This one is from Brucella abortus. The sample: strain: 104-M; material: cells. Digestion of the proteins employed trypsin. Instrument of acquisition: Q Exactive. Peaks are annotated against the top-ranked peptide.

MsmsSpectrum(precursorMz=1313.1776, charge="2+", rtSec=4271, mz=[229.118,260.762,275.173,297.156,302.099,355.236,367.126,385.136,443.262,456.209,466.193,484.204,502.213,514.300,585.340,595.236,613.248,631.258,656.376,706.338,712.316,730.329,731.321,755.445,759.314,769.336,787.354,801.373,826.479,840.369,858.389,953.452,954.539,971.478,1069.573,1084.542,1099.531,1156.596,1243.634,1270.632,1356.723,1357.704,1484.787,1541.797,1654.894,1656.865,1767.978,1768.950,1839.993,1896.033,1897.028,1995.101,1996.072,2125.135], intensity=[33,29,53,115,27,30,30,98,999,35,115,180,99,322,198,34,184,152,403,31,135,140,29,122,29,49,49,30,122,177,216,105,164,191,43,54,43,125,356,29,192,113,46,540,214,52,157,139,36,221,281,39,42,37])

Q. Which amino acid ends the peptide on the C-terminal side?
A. The residue is lysine (K).

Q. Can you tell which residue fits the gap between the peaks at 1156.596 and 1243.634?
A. A residue mass of 87.032, that of serine (S), matches the observed gap of 87.038.

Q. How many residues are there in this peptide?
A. 28 residues in total.

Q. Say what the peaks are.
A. 275.173 is y2, 443.262 is y4, 514.300 is y5, 585.340 is y6, 656.376 is y7, 755.445 is y8, 826.479 is y9, 954.539 is y11, 1069.573 is y12, 1156.596 is y13, 1243.634 is y14, 1356.723 is y15, 1484.787 is y16, 1541.797 is y17, 1654.894 is y18, 1767.978 is y19, 1896.033 is y21, 1995.101 is y22, 302.099 is b3, 502.213 is b5, 631.258 is b6, 730.329 is b7, 787.354 is b8, 858.389 is b9, 971.478 is b10, 1084.542 is b11, 385.136 is b4-H2O, 484.204 is b5-H2O, 613.248 is b6-H2O, 712.316 is b7-H2O, 769.336 is b8-H2O, 840.369 is b9-H2O, 953.452 is b10-H2O, 229.118 is int. VE, 297.156 is int. PAQ, 355.236 is int. GALL, 1897.028 is y21 M+1

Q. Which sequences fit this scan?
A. EGDTVEVGALLGQISSDGAAVAAAPAQK, 99%

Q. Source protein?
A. Dihydrolipoyllysine-residue succinyltransferase component of 2-oxoglutarate dehydrogenase complex (sucB, Q57AX6), residues 63 to 90.

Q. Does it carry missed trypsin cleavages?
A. None.

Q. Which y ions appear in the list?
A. y2, y4, y5, y6, y7, y8, y9, y11, y12, y13, y14, y15, y16, y17, y18, y19, y21 and y22.